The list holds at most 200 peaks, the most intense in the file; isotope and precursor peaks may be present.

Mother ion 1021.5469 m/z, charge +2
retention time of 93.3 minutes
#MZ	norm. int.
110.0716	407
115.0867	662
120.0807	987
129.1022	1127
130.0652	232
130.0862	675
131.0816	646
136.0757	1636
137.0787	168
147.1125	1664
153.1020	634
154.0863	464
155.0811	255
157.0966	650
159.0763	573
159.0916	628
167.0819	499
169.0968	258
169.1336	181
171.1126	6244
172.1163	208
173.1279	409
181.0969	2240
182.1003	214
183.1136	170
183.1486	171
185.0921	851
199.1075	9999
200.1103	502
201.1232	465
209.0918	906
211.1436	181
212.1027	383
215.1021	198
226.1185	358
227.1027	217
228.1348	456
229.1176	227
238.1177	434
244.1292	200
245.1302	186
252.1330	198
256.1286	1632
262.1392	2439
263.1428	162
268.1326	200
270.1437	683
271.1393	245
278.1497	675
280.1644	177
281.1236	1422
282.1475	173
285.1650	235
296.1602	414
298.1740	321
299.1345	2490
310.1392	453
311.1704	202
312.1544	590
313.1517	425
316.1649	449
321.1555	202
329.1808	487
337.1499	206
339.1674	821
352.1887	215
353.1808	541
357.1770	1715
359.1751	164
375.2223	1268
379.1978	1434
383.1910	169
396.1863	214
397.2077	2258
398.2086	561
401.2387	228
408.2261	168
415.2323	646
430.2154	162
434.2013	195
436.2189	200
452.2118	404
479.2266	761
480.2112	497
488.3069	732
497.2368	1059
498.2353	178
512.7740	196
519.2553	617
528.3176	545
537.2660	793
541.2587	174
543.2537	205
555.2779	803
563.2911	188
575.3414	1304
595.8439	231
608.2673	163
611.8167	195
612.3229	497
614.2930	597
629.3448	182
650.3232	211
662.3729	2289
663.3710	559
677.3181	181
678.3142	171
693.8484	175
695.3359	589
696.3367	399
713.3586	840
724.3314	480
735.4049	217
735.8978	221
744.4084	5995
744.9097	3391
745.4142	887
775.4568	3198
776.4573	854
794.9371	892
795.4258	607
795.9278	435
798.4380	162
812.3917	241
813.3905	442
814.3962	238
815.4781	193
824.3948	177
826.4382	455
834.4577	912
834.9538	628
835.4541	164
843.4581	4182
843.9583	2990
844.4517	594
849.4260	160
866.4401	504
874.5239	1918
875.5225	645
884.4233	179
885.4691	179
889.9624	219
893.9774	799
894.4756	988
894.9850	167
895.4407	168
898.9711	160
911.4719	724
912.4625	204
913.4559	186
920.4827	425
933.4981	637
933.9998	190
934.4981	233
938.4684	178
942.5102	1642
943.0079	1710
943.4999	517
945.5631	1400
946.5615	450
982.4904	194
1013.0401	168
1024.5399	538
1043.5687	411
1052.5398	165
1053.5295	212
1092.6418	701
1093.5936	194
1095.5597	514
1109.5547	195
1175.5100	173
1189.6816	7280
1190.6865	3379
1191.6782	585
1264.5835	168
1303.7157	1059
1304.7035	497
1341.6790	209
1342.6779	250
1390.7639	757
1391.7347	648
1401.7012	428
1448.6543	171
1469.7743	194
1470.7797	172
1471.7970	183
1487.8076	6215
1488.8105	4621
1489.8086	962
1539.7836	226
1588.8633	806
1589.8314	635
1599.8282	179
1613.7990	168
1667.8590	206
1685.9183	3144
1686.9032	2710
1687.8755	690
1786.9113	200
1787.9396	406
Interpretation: SAPTPTPSNPFAVLSSLIDK
Reliability: 99%
Also possible: none
Modifications: none; Molecular formula: C92H148N22O30; Calculated monoisotopic mass: 2041.0732 Da; Error: +3.0 ppm; Bond coverage: 18 of 19; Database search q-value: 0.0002; Source protein: Eukaryotic translation initiation factor 4G1, isoform B (eIF4G1, A8DZ29); Taxon: Drosophila melanogaster; Neutral mass: 2041.079 Da; Cleavage: one end was not made by the enzyme; Order not shown by the fragments: S1-A2
Ions assigned: immonium F = 120.0807, y_1-H2O = 129.1022, y_1-NH3 = 130.0862, a_2 = 131.0816, y_1 = 147.1125, internal PS-CO = 157.0966, b_2 = 159.0763, internal PS-H2O = 167.0819, internal AP = 169.0968, internal AV = 171.1126, internal AV 13C = 172.1163, internal LS-CO = 173.1279, internal PT-H2O = 181.0969, internal PT-H2O 13C = 182.1003, internal LS-H2O = 183.1136, internal PS = 185.0921, internal PT = 199.1075, internal PT 13C = 200.1103, internal LS = 201.1232, internal NP = 212.1027, a_3 = 228.1348, internal ID = 229.1176, b_3-H2O = 238.1177, y_2-H2O = 244.1292, internal PF = 245.1302, internal APT-H2O = 252.1330, b_3 = 256.1286, y_2 = 262.1392, y_2 13C = 263.1428, internal APT = 270.1437, internal PTP-H2O = 278.1497, internal PSN-H2O = 281.1236, internal PTP = 296.1602, internal PSN = 299.1345, internal PFA = 316.1649, a_4 = 329.1808, b_4-H2O = 339.1674, b_4 = 357.1770, y_3 = 375.2223, internal PTPS = 383.1910, internal PSNP = 396.1863, internal PTPT = 397.2077, internal PTPT 13C = 398.2086, internal LSSL = 401.2387, internal PFAV = 415.2323, b_5-H2O = 436.2189, y_4 = 488.3069, internal PTPSN = 497.2368, internal PTPSN 13C = 498.2353, internal PFAVL = 528.3176, b_6-H2O = 537.2660, internal PSNPF = 543.2537, b_6 = 555.2779, y_5 = 575.3414, internal PSNPFA = 614.2930, y_6 = 662.3729, y_6 13C = 663.3710, y_14-H2O(2+) = 735.4049, y_14-NH3(2+) = 735.8978, y_14(2+) = 744.4084, y_14(2+) 13C = 744.9097, y_14(2+) 13C2 = 745.4142, y_7 = 775.4568, y_7 13C = 776.4573, y_15(2+) = 794.9371, y_16-H2O(2+) = 834.4577, y_16-H2O(2+) 13C = 834.9538, y_16-H2O(2+) 13C2 = 835.4541, y_16(2+) = 843.4581, y_16(2+) 13C = 843.9583, y_8 = 874.5239, y_8 13C = 875.5225, y_17-NH3(2+) = 885.4691, y_17(2+) = 893.9774, y_17(2+) 13C = 894.4756, y_17(2+) 13C2 = 894.9850, y_18-H2O(2+) = 933.4981, y_18-H2O(2+) 13C = 933.9998, y_18-H2O(2+) 13C2 = 934.4981, y_18(2+) = 942.5102, y_18(2+) 13C = 943.0079, y_9 = 945.5631, y_9 13C = 946.5615, precursor-NH3(2+) = 1013.0401, y_10 = 1092.6418, y_11 = 1189.6816, y_11 13C = 1190.6865, y_12 = 1303.7157, y_13 = 1390.7639, y_14 = 1487.8076, y_14 13C = 1488.8105, y_14 13C2 = 1489.8086, y_15 = 1588.8633, b_17 = 1667.8590, y_16 = 1685.9183

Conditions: The sample derives from Drosophila melanogaster. enzyme=trypsin. Instrument and fragmentation method: Q Exactive, HCD.